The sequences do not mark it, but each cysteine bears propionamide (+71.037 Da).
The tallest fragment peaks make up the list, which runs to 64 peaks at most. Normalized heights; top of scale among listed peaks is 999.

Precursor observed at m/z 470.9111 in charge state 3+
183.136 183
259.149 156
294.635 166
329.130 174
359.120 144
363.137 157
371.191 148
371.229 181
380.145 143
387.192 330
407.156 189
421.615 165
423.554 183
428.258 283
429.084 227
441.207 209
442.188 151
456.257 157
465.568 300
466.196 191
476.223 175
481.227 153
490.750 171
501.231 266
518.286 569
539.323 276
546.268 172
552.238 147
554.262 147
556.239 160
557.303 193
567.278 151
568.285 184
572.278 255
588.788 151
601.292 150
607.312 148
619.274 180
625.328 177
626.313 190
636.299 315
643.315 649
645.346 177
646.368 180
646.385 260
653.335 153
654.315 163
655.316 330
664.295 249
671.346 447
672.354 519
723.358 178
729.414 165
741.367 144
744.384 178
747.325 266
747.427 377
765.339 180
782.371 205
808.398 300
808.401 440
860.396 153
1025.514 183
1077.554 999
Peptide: KEQDYTKLEEK [secure, 99%]
PTMs: none | Molecular formula: C61H99N15O23 | Monoisotopic mass: 1409.7038 Da | Mass error: +5.4 ppm | Explained intensity: 26% | Backbone bonds with an ion: 6 of 10 | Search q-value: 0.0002 | From protein: Early endosome antigen 1 (EEA1, Q15075) | Protein's organism: Homo sapiens | Order not fixed by the main ion series: K1-Q3, L8-E9, E10-K11
Fragment assignments: [(371.229, "internal-KLE"), (380.145, "internal-DYT"), (387.192, "y3-H2O"), (407.156, "internal-QDY"), (501.231, "b4"), (518.286, "y4"), (568.285, "b9^2+"), (636.299, "a5"), (646.385, "y5"), (664.295, "b5"), (729.414, "y6-H2O"), (747.325, "b6-H2O"), (747.427, "y6"), (765.339, "b6"), (1025.514, "y8")]

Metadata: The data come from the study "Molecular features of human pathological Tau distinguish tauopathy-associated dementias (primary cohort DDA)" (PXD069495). Taxonomy: Homo sapiens. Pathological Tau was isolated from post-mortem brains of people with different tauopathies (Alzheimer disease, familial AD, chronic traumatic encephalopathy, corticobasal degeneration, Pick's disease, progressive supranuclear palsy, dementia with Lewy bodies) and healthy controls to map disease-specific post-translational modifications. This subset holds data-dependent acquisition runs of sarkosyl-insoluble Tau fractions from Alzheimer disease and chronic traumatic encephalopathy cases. The peptides result from digestion with trypsin. MS/MS acquired on timsTOF Pro.